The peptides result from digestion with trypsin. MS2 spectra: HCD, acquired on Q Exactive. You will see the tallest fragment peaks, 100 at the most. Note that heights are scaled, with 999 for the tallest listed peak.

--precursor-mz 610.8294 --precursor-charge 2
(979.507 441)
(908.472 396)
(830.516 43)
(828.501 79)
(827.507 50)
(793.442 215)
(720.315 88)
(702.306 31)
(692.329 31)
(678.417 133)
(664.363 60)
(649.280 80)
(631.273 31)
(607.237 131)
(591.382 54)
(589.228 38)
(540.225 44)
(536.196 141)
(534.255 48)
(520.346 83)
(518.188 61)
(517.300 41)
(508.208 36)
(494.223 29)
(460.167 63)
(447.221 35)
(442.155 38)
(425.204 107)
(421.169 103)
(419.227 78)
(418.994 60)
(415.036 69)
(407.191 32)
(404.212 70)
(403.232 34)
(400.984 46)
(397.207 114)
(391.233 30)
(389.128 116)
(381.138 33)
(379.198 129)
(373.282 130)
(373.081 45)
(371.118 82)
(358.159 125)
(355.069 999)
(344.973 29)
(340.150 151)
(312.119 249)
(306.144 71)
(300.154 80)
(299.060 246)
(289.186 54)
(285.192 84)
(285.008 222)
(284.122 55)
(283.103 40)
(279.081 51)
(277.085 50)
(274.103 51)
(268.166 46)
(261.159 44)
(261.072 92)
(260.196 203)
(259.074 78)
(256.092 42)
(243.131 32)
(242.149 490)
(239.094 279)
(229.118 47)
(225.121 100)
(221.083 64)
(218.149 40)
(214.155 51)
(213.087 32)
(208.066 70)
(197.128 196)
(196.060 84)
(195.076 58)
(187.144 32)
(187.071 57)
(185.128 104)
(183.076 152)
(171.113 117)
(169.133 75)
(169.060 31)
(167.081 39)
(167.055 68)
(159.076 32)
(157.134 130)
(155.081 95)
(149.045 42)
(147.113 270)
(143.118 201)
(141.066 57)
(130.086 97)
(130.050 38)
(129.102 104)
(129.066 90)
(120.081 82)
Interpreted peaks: {"147.113": "y1+ +K", "260.196": "y2+ +I", "373.282": "y3+ +I", "520.346": "y4+ +F", "591.382": "y5+ +A", "678.417": "y6+ +S", "793.442": "y7+ +D", "908.472": "y8+ +D", "979.507": "y9+ +A", "129.066": "b2+ +AG", "242.149": "b3+ +L", "129.102": "y1-H2O+", "130.086": "y1-NH3+", "214.155": "a3+", "256.092": "int DSA-H2O", "274.103": "int DSA", "300.154": "int LAD", "306.144": "int SAF", "389.128": "int ADDS", "419.227": "int SAFI", "421.169": "int DSAF", "120.081": "Imm-F"}
Proposed peptide: AGLADDSAFIIK
Match confidence: 99%
Precursor mass error: -0.5 ppm | Order not shown by the fragments: A1-G2